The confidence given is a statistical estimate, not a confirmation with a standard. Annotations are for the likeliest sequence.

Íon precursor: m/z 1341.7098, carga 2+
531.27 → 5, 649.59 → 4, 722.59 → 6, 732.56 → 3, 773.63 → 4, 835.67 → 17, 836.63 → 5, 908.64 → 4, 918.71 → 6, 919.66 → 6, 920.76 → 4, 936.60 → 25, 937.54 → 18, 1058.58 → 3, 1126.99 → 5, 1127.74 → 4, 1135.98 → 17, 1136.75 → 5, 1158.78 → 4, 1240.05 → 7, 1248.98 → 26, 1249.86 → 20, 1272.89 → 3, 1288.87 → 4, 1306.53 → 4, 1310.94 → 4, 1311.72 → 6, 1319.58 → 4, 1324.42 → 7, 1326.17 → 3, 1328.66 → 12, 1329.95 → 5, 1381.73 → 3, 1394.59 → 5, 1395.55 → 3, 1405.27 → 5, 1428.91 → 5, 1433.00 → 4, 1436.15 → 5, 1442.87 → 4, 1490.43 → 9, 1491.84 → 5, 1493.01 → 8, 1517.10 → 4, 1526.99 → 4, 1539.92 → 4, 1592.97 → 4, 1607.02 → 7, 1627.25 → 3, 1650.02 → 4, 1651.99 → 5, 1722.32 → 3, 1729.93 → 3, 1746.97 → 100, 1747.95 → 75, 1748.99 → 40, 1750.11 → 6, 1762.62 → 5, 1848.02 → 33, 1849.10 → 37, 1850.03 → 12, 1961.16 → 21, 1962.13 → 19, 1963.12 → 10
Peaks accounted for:
mz,ion
531.27,y(4)
773.63,y(6) +LE
1158.78,y(10)
1328.66,y(12) +GL
1491.84,y(13) +Y
1592.97,y(14) +T
1650.02,y(15) +G
1746.97,y(16) +P
1848.02,y(17) +T
1961.16,y(18) +L
1135.98,y(21)²⁺ +PIV
1248.98,y(23)²⁺ +PE
722.59,b(7)
835.67,b(8) +L
936.60,b(9) +T
1310.94,y(12)-H2O
1311.72,y(12)-NH3
1729.93,y(16)-NH3
918.71,b(9)-H2O
908.64,a(9)
836.63,b(8) 13C
937.54,b(9) 13C
1747.95,y(16) 13C
1849.10,y(17) 13C
1962.13,y(18) 13C
Match: GEPEPIVLTPGTYGLSNALLETPWK
Match probability: 0.99
Modified residues: none
Monoisotopic mass: 2681.3952 Da
Bond coverage: 12 of 24
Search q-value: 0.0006
Protein's organism: Mus musculus
Order not fixed by the main ion series: G1-E2, P3-E4, P5-V7, G14-L15, S16-L19, L20-E21, T22-K25

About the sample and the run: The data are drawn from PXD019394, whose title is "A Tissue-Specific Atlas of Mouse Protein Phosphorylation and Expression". In terms of species, the sample is from Mus musculus. The digesting enzyme was trypsin. Fragmentation: CID; instrument: LTQ Orbitrap. Fragment m/z values are accurate only to about 0.5.